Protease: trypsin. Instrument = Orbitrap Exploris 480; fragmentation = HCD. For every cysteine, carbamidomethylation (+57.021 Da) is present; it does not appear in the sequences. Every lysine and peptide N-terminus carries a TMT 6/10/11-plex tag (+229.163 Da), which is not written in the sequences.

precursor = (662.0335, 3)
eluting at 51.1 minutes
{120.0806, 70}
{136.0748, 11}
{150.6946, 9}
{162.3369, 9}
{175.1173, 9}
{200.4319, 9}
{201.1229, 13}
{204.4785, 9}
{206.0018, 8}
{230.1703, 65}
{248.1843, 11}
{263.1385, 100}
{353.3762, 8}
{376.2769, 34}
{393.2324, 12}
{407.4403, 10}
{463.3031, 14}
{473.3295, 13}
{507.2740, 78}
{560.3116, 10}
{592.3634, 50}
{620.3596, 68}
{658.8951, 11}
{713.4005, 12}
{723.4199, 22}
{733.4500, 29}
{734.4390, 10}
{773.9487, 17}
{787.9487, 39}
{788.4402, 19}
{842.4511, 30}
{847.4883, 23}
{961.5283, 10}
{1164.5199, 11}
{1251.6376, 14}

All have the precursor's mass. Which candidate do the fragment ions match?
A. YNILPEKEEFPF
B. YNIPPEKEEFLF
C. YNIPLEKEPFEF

Candidate A. Matching b and y ions: 9 for A, 3 for B and 5 for C.

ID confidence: 99%
Fragment matches: 120.0806 imm(F) | 136.0748 imm(Y) | 230.1703 whole tag | 263.1385 y2 | 393.2324 b1 | 507.2740 b2 | 592.3634 a3 | 620.3596 b3 | 658.8951 b7^2 | 713.4005 int. PEKE | 723.4199 b8^2 | 733.4500 b4 | 787.9487 b9^2 | 1251.6376 y8